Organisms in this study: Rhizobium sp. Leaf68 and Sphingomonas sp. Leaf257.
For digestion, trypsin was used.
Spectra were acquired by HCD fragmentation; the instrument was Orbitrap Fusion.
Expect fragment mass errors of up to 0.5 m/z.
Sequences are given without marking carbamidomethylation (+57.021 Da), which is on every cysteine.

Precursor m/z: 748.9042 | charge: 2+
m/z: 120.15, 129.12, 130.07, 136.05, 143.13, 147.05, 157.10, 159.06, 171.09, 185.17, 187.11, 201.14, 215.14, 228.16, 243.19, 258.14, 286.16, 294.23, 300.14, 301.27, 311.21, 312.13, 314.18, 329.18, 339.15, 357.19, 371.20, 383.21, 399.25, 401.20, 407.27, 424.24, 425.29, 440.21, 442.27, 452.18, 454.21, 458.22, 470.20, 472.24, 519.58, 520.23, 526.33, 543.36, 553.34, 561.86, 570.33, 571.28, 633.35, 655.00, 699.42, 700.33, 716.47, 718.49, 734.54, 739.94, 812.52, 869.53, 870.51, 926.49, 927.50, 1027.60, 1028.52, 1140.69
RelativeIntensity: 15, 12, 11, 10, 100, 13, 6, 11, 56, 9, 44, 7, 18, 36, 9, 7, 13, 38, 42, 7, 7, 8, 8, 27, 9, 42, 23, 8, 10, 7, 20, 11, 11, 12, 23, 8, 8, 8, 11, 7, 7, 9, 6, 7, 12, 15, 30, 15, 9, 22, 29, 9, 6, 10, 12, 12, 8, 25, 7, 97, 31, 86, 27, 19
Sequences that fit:
1. AVGELTGGIEYLFK (confidence 99%)
Modifications: none; Monoisotopic mass: 1495.7922 Da; Explained intensity: 66%; Backbone bonds with an ion: 12 of 13; Observed mass: 1495.794 Da; Stretches of unproven order: A1-V2
Assigned peaks: imm F = 120.15 | y1-H2O = 129.12 | imm Y = 136.05 | a2 = 143.13 | y1 = 147.05 | b2 = 171.09 | b3 = 228.16 | y2 = 294.23 | a4 = 329.18 | b4-H2O = 339.15 | b4 = 357.19 | y3 = 407.27 | a5 = 442.27 | b5-H2O = 452.18 | b5 = 470.20 | a6 = 543.36 | b6-H2O or y4-NH3 = 553.34 | y4 = 570.33 | b6 = 571.28 | y12-H2O²⁺ = 655.00 | y5 = 699.42 | y5 isotope = 700.33 | prec-H2O²⁺ = 739.94 | y6 = 812.52 | y7 = 869.53 | y7 isotope = 870.51 | y8 = 926.49 | y9 = 1027.60 | y9 isotope = 1028.52 | y10 = 1140.69